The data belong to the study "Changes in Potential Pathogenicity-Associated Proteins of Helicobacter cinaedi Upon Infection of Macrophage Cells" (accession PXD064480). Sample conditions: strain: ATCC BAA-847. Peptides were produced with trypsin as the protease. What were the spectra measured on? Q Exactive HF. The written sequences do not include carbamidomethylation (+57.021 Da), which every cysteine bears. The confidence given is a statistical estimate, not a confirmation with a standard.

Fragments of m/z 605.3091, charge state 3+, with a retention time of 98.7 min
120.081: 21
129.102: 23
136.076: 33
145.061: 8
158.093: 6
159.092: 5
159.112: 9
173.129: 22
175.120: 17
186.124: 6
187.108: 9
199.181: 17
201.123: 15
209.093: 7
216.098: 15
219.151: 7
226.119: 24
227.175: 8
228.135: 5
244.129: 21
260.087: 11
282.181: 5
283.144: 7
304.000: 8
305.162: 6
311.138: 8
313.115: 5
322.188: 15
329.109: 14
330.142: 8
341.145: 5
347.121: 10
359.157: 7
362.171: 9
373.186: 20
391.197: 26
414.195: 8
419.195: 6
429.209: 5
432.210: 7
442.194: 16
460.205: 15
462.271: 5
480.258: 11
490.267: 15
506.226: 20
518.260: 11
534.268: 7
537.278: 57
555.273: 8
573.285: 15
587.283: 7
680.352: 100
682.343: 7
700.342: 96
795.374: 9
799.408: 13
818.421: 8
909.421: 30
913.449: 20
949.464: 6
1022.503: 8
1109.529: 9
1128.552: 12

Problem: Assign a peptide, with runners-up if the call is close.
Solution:
* SGDSIIISQNVYGGTFR	0.99

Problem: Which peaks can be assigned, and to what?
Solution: 120.08 imm(F), 136.08 imm(Y), 145.06 b2, 158.09 y1-NH3, 173.13 SI-CO internal, 175.12 y1, 199.18 II-CO internal, 201.12 SI internal, 216.10 SQ internal, 227.18 II internal, 260.09 b3, 305.16 y2-NH3, 322.19 y2, 329.11 b4-H2O, 330.14 SQN internal, 347.12 b4, 391.20 y7-H2O^2+, 429.21 SQNV internal, 432.21 a5, 442.19 b5-H2O, 460.21 b5, 480.26 y4, 537.28 y5, 555.27 b6-H2O, 573.29 b6, 700.34 y6, 799.41 y7, 913.45 y8, 1128.55 y10